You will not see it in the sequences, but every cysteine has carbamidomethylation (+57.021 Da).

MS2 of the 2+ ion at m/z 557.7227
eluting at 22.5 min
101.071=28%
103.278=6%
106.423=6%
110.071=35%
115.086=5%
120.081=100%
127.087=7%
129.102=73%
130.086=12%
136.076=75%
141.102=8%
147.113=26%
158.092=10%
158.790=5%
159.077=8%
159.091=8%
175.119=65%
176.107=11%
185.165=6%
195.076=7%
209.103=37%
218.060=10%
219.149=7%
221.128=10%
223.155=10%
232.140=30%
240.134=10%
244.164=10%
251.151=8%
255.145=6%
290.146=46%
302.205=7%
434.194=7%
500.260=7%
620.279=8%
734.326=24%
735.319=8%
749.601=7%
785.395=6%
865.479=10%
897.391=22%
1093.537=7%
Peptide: GCYNWSDGR (secure, 99%)
Modified residues: only the fixed ones
Elemental formula: C46H63N15O16S
Theoretical neutral mass: 1113.4298 Da
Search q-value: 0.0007
Protein match: Uncharacterized protein (PHATRDRAFT_10781, B7FU67)
Observed mass: 1113.431 Da
Order taken from the database: G1-C2, S6-D7
Ion assignments: 175.119 y1; 232.140 y2; 434.194 y4; 620.279 y5; 734.326 y6; 897.391 y7; 218.060 b2; 158.092 y1-NH3; 136.076 Imm-Y; 159.091 Imm-W

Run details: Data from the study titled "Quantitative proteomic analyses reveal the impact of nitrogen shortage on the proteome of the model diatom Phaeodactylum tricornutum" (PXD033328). Biological source: Phaeodactylum tricornutum. The study provides a reference proteome of the model diatom Phaeodactylum tricornutum under nitrogen shortage. Cells were grown for 7 days in triplicate flasks in nitrogen-rich (10N10P) or nitrate-free (00N10P) artificial seawater medium, and proteomes were compared by label-free quantitative proteomics. Recorded for this sample: strain: Pt1 CCMP2561; material: cells; time: 7 days. Protease used: trypsin. Acquisition details: instrument Q Exactive HF, fragmentation HCD.